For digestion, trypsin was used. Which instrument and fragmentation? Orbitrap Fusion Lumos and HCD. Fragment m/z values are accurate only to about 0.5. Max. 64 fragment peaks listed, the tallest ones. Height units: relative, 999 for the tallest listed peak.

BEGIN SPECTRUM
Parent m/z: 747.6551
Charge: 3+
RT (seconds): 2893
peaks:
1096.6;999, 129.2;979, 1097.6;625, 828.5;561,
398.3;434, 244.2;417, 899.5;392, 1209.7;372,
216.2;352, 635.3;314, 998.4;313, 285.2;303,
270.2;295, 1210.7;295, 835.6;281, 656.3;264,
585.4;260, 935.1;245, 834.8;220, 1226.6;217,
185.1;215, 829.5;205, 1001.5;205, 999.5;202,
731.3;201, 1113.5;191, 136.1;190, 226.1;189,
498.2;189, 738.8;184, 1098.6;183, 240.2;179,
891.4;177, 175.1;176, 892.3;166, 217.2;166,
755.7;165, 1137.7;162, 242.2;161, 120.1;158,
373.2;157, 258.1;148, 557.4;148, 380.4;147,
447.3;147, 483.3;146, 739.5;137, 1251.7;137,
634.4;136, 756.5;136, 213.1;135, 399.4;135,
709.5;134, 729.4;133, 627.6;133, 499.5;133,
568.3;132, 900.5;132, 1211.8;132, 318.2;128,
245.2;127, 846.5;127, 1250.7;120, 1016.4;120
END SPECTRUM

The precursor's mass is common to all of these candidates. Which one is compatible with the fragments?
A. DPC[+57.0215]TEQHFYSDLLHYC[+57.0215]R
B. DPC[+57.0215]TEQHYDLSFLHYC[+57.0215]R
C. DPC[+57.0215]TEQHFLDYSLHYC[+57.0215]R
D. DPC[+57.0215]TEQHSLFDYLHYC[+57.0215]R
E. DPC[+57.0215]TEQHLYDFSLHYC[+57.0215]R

Best fit: C
b and y ions matched in the spectrum: 10 for A, 10 for B, 15 for C, 9 for D and 11 for E.

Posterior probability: 99%
Fragment ions: 175.1 is y1+, 498.2 is y3+, 635.3 is y4+, 998.4 is y7+, 1113.5 is y8+, 557.4 is y8++, 1226.6 is y9+, 935.1 is y14++, 709.5 is y16+++, 213.1 is b2+, 373.2 is b3+, 731.3 is b6+, 185.1 is a2+, 318.2 is y2-NH3+ or y4++, 120.1 is imm F, 136.1 is imm Y, 999.5 is y7+ isotope